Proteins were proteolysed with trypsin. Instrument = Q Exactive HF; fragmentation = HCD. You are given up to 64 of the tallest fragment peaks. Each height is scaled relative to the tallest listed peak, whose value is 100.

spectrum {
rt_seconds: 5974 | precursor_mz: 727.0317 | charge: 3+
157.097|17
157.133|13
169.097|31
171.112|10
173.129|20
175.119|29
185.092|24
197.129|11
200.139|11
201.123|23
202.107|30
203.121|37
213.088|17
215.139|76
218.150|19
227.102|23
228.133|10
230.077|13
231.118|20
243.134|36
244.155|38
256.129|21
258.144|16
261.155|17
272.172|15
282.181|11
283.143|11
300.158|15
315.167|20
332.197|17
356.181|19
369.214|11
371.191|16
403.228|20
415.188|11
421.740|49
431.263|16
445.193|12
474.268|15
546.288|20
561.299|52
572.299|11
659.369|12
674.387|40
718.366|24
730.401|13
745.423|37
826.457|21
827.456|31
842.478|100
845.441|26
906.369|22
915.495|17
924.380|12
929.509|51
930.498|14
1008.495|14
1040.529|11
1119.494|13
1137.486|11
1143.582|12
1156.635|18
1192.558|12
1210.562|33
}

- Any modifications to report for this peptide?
  Yes, it bears oxidation on M5.

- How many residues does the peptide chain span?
  Residues: 23.

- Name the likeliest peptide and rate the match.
  MVTEM(+15.99)GSATVGGISPALSANAAK
Chance of being right: 95%

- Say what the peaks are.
  200.139 y2-H2O, 201.123 y2-NH3, 203.121 a2, 218.150 y2, 228.133 internal-GGI, 231.118 b2, 256.129 internal-SPA, 258.144 internal-TVG, 282.181 internal-PAL, 315.167 internal-TVGG, 369.214 internal-ISPA, 403.228 y4, 421.740 y9++, 474.268 y5, 561.299 y6, 674.387 y7, 745.423 y8, 842.478 y9, 906.369 b9-H2O, 924.380 b9, 929.509 y10, 1119.494 b12-H2O, 1137.486 b12, 1156.635 y13